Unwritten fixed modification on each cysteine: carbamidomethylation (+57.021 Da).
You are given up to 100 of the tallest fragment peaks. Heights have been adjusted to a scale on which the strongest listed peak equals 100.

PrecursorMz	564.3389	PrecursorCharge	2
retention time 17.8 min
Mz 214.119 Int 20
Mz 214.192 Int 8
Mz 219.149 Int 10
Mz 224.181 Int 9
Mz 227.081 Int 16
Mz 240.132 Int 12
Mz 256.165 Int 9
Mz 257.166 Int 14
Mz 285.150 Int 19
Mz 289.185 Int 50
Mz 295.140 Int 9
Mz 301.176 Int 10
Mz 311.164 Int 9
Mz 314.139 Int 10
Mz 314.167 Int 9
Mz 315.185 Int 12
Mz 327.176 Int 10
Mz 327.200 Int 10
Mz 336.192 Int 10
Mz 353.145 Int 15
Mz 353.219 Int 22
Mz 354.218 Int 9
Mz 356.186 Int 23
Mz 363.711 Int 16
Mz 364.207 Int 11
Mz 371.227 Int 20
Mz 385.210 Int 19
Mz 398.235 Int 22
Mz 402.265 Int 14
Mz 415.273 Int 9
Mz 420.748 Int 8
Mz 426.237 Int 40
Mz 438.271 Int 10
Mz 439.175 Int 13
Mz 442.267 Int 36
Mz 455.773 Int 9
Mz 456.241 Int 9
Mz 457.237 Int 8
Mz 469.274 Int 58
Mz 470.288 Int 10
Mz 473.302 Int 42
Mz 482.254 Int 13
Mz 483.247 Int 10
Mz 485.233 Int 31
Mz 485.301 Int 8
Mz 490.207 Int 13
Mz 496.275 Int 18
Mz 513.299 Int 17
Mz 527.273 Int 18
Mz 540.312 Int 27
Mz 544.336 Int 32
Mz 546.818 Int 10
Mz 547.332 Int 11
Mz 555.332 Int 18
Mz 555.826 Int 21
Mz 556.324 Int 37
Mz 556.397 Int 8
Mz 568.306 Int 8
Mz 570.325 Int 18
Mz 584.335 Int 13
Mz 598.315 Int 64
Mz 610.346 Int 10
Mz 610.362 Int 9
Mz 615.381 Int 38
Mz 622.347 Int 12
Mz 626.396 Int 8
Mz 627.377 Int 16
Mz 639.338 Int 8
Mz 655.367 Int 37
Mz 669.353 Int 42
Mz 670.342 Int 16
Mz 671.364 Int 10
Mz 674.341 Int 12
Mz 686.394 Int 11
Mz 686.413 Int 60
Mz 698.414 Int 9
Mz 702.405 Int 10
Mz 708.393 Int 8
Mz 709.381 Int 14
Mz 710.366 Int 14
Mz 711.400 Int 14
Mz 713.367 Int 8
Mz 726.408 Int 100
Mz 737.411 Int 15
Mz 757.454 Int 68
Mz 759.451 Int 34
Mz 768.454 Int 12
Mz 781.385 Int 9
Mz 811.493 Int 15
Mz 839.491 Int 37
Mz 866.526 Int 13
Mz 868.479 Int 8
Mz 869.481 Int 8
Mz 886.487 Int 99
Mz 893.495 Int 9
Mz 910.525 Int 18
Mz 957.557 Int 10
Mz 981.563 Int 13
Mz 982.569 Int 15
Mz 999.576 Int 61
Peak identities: y3 +AAK = 289.19, y4 +L = 402.27, y5 +A = 473.30, y6 +A = 544.34, y7 +A = 615.38, y8 +A = 686.41, y9 +A = 757.45, y10 +E = 886.49, y11 +L = 999.58, b3 +KLE = 371.23, b4 +A = 442.27, b5 +A = 513.30, b6 +A = 584.34, b7 +A = 655.37, b8 +A = 726.41, b8^2 = 363.71, b9 +L = 839.49, b10 +A = 910.53, b10^2 = 455.77, b11 +A = 981.56, y10-18 = 868.48, y10-17 = 869.48, b3-18 = 353.22, b5-17 = 496.28, b8-18 = 708.39, b8-17 = 709.38, b10-17 = 893.50, a2 = 214.19, a5 = 485.30, a7 = 627.38, a8 = 698.41, a9 = 811.49, parent-18^2 = 555.33, parent-17^2 = 555.83, int AAA = 214.12, int AAL = 256.17, int LEA = 314.17, int AAAL = 327.20, b11 M+1 = 982.57
Leading candidate: KLEAAAAALAAK, 99%
Calculated monoisotopic mass: 1126.6710 Da
Error: -6.9 ppm
Explained intensity: 52%
Order not shown by the fragments: none

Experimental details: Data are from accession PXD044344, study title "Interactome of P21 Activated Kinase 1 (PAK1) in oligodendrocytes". The sample is from Rattus norvegicus. RIPA lysates of primary rat oligodendrocytes (4 days in vitro); anti-PAK1 immunoprecipitation on protein A/G magnetic beads; short SDS-PAGE, in-gel trypsin digestion, C18 StageTips; nanoElute C18 (Aurora 25 cm) on timsTOF Pro, DDA-PASEF. The sample was digested using trypsin. Instrument used: timsTOF Pro.